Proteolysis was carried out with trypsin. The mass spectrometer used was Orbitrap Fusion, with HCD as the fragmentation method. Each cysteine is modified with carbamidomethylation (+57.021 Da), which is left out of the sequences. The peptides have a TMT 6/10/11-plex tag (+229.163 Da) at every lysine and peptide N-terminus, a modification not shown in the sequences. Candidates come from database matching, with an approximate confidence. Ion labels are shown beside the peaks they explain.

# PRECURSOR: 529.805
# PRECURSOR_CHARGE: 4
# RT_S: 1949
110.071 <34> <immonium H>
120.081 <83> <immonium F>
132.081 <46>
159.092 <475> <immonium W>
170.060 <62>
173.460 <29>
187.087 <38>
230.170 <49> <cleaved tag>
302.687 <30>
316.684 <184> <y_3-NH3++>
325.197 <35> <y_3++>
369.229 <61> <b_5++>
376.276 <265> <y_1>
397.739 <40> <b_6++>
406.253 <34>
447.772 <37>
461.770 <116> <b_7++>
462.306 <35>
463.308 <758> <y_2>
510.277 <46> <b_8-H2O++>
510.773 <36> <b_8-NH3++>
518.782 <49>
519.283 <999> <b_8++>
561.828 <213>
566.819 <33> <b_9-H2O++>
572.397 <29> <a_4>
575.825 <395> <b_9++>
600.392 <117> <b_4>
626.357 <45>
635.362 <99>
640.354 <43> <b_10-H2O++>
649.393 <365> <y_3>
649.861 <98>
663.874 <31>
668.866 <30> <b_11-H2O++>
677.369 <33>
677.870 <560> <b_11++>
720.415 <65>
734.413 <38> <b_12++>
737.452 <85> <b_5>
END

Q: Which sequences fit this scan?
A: LSGLHGQDLFGIWSK
Estimated confidence: 0.99